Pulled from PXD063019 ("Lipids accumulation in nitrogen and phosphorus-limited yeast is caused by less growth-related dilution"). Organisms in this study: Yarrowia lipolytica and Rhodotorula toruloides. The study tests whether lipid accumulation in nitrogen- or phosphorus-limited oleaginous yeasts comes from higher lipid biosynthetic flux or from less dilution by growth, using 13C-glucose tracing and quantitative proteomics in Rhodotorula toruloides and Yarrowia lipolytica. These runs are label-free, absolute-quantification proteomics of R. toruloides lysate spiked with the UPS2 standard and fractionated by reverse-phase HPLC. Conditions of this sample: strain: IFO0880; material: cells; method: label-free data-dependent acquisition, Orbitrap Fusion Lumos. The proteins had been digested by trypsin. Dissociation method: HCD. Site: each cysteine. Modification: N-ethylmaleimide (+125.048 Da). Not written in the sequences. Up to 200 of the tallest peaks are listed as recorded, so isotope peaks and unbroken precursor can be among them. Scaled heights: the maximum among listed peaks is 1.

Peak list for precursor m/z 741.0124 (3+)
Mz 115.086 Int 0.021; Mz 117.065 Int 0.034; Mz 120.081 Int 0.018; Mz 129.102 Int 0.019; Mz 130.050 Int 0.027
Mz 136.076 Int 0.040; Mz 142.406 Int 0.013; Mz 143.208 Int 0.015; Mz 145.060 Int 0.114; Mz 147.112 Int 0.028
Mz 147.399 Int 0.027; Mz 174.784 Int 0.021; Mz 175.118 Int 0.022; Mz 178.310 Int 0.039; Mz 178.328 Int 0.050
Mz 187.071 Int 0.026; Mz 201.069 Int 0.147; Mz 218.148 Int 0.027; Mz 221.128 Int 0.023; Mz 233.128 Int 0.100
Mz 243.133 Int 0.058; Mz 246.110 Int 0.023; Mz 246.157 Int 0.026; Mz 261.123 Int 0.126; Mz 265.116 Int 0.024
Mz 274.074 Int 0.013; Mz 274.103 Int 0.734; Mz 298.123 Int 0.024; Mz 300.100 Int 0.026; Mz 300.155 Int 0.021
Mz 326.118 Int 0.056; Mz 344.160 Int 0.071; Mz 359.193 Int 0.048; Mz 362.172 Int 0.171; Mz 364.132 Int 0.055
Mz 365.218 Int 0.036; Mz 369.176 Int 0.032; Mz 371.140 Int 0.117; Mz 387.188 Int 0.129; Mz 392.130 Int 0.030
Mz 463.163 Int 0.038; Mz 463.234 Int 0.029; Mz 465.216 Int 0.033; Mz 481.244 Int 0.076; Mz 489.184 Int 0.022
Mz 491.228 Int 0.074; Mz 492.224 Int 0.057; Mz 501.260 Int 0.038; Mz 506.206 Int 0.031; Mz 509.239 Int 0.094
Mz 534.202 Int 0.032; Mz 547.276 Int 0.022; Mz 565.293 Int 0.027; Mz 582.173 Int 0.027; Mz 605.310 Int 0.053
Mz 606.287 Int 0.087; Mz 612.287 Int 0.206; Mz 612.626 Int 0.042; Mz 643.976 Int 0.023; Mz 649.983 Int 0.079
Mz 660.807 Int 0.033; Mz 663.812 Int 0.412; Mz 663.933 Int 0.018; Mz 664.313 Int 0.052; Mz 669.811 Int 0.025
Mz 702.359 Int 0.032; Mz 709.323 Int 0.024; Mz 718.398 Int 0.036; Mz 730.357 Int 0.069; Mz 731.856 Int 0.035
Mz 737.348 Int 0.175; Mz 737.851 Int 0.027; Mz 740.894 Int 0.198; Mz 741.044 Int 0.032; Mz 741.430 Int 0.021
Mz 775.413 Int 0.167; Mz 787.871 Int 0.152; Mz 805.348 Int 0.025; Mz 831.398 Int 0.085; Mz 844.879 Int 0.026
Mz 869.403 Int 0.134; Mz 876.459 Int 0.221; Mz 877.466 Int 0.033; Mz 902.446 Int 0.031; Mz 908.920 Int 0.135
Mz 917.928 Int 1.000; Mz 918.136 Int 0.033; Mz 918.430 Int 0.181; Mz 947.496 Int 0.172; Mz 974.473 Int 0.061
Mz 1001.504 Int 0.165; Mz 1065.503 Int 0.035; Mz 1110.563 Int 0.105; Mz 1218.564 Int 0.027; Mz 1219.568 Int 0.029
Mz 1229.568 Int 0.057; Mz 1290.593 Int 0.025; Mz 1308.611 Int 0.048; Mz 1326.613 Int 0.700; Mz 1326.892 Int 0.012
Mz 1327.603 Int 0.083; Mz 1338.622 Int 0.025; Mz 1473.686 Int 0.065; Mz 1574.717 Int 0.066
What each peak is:
ion	m/z
y1 +K	147.112
y2 +A	218.148
y3 +F	365.218
y5 +AE	565.293
y6 +H	702.359
y9 +PTT	1001.504
y9++	501.260
y10 +C	1229.568
y11 +P	1326.613
y11++	663.812
y12 +F	1473.686
y12++	737.348
y13 +T	1574.717
y13++	787.871
y14++ +Y	869.403
y15++ +P	917.928
y16++ +L	974.473
y16+++	649.983
b2 +SG	145.060
b3 +E	274.103
b4 +L	387.188
y1-H2O	129.102
y10-H2O++	606.287
y11-H2O	1308.611
y15-H2O++	908.920
b4-H2O	369.176
a2	117.065
a3	246.110
a4	359.193
int GE	187.071
int PY-CO	233.128
int EL	243.133
int PY	261.123
int YT	265.116
int PC-CO	298.123
int GEL	300.155
int PC	326.118
int PYT-H2O	344.160
int PYT	362.172
int PYTF	509.239
imm. F	120.081
imm. Y	136.076
y11++ isotope	664.313
y12++ isotope	737.851
y15++ isotope	918.430
Candidate sequences: {"SGELPYTFPCPTTHAEFAK": 0.99}
Modifications: only the fixed ones | Theoretical neutral mass: 2220.0198 Da | Mass error: -2.0 ppm | Intensity explained: 65% | Bond coverage: 14 of 18 | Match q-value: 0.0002 | Observed mass: 2220.015 Da | Stretches of unproven order: S1-G2, P11-T13, A15-E16